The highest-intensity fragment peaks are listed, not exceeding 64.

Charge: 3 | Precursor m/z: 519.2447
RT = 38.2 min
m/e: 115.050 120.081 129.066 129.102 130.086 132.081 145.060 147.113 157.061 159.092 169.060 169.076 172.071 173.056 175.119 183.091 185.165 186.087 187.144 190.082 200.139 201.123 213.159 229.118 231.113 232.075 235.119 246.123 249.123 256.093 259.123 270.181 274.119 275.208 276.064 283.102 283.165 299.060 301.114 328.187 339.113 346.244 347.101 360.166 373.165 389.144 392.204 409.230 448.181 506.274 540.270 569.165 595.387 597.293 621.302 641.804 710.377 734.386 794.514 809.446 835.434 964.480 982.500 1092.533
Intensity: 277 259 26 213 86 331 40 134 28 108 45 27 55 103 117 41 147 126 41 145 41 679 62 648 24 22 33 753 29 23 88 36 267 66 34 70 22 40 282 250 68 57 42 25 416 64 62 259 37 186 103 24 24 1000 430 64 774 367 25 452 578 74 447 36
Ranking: {"SWN[Deamidated]GQFTIDC[Carbamidomethyl]AKK": "99%"}
Mods: deamidation on N3 and carbamidomethylation on C10 | Monoisotopic mass: 1554.7137 Da | Mass error: -0.9 ppm | Share of listed intensity explained: 39% | Organism: Sordaria macrospora
Assignments: 246.12 is a2 | 835.43 is y7 | 982.50 is y8 | 621.30 is y5 | 734.39 is y6 | 301.11 is N[Deamidated]GQ internal | 274.12 is b2 | 120.08 is imm. F | 129.10 is y1-H2O | 506.27 is y4 | 147.11 is y1 | 159.09 is imm. W | 130.09 is y1-NH3 | 275.21 is y2 | 641.80 is y11²⁺ | 389.14 is b3 | 346.24 is y3 | 347.10 is DC[Carbamidomethyl]A internal | 448.18 is N[Deamidated]GQF internal

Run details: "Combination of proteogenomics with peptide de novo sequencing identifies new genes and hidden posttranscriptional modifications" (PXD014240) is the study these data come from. Sample organism: Sordaria macrospora. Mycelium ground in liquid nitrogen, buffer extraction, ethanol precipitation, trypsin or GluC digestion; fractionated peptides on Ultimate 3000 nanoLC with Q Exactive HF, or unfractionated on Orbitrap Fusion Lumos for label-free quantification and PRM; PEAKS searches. Conditions of this sample: strain: R19027 (wild type); genotype: wild type; genome: PRJNA391581; material: mycelium; time: 7 days; medium: BMM liquid medium; method: trypsin digestion, pH 8. The peptides come from proteins digested with trypsin.